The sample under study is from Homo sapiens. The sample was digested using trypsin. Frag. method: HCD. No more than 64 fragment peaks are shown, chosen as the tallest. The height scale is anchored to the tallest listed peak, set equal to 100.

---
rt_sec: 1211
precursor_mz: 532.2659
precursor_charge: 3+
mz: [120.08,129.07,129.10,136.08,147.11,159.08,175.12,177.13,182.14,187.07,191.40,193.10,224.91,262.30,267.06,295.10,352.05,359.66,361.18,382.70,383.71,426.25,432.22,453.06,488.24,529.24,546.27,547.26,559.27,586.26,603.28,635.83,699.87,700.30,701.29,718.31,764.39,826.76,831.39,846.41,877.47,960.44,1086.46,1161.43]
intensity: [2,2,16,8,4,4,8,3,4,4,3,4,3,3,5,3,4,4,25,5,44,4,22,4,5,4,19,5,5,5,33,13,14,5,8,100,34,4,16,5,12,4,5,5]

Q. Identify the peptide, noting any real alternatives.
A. KKTGYGELN[Deamidated]GNAGER
ID confidence: confident

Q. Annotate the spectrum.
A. 718.31 y7, 764.39 b7, 603.28 y6, 361.18 y3, 432.22 y4, 546.27 y5, 129.10 b2^2+, 831.39 y8, 877.47 b8, 175.12 y1, 701.29 y7-NH3, 136.08 immonium Y, 382.70 b7^2+, 700.30 y7-H2O, 586.26 y6-NH3, 488.24 b9-NH3^2+, 960.44 y9, 187.07 int(GE), 359.66 y7^2+, 159.08 int(TG), 129.07 int(AG)

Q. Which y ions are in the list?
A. y1, y3, y4, y5, y6, y7, y8 and y9.

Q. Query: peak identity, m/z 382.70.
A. You are looking at b7^2+ at m/z 382.70, which corresponds to the first 7 residues (KKTGYGE), charge 2+.